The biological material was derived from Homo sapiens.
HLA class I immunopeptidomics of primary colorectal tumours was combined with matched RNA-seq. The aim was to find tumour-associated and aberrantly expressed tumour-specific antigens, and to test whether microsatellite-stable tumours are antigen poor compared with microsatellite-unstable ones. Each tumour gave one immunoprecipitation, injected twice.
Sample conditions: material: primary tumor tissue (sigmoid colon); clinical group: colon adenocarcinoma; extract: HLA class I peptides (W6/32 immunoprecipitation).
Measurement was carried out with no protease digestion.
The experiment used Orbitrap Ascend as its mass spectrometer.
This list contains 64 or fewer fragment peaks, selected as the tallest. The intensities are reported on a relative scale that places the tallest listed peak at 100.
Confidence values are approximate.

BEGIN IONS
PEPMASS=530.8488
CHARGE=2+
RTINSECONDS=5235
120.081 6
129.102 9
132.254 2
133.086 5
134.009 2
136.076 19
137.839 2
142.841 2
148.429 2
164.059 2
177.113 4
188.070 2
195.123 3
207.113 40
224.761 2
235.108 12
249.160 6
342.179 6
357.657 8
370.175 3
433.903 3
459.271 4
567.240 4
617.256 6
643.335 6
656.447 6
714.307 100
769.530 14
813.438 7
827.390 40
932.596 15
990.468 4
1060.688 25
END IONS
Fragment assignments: 656.447 = y6, 769.530 = y7 +L, 932.596 = y8 +Y, 1060.688 = prec, 136.076 = Imm-Y
Top candidate: KYLALRIAL [highly likely]
PTMs: none
Precursor error: +2.4 ppm
Share of listed intensity explained: 21%
Bonds covered: 3 of 8
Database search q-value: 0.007
Source protein: E3 ubiquitin-protein ligase RING1 (RING1, Q06587)
Residues: 297-305
Taxon: Homo sapiens